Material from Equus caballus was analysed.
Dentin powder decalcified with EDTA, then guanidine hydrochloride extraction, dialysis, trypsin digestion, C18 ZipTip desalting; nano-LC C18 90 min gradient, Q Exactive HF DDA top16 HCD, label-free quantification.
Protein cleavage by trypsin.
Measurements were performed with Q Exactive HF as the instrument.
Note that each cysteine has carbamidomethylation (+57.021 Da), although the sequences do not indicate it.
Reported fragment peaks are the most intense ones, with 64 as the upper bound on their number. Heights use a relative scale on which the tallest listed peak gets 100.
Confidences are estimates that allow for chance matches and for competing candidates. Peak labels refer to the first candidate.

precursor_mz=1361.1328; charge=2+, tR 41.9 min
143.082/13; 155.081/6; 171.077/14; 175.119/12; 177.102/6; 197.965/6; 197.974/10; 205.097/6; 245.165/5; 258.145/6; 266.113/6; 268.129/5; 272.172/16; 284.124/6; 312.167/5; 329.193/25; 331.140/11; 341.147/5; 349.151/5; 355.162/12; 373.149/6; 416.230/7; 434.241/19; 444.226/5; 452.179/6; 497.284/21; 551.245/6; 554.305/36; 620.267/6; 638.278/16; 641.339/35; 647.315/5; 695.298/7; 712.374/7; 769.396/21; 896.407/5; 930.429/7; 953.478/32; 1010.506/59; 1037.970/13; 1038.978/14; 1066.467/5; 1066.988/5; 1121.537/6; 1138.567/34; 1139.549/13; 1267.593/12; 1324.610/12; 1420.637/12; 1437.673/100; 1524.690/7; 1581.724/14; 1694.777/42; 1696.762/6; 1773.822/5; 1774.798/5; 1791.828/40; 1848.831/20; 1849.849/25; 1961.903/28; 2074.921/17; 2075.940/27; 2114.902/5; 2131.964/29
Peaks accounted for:
| m/z | ion |
|---|---|
| 175.119 | y(1) +R |
| 272.172 | y(2) +P |
| 329.193 | y(3) +G |
| 497.284 | y(5) +PA |
| 554.305 | y(6) +G |
| 641.339 | y(7) +S |
| 712.374 | y(8) +A |
| 769.396 | y(9) +G |
| 953.478 | y(11) +PS |
| 1010.506 | y(12) +G |
| 1138.567 | y(13) +Q |
| 1267.593 | y(14) +E |
| 1324.610 | y(15) +G |
| 1437.673 | y(16) +P[+15.9949] |
| 1524.690 | y(17) +S |
| 1581.724 | y(18) +G |
| 1694.777 | y(19) +P[+15.9949] |
| 1791.828 | y(20) +P |
| 896.407 | y(20)++ |
| 1848.831 | y(21) +G |
| 1961.903 | y(22) +P[+15.9949] |
| 2074.921 | y(23) +P[+15.9949] |
| 1037.970 | y(23)++ |
| 2131.964 | y(24) +G |
| 205.097 | b(2) +GF |
| 349.151 | b(4) +SG |
| 647.315 | b(7) +LQG |
| 930.429 | b(10) +P[+15.9949]P[+15.9949]G |
| 312.167 | y(3)-NH3 |
| 1121.537 | y(13)-NH3 |
| 1420.637 | y(16)-NH3 |
| 1773.822 | y(20)-H2O |
| 1774.798 | y(20)-NH3 |
| 331.140 | b(4)-H2O |
| 444.226 | b(5)-H2O |
| 177.102 | a(2) |
| 143.082 | int. GP[+15.9949]-CO |
| 155.081 | int. GP |
| 171.077 | int. GP[+15.9949] |
| 258.145 | int. SGL |
| 268.129 | int. P[+15.9949]GP |
| 284.124 | int. GP[+15.9949]P[+15.9949] |
| 341.147 | int. GP[+15.9949]P[+15.9949]G |
| 355.162 | int. PP[+15.9949]GS |
| 551.245 | int. P[+15.9949]P[+15.9949]GPP[+15.9949]G |
| 1849.849 | y(21) isotope |
| 2075.940 | y(23) isotope |
Match: GFSGLQGP[+15.9949]P[+15.9949]GPP[+15.9949]GSP[+15.9949]GEQGPSGASGPAGPR
Posterior probability: 75%
Competing matches: none found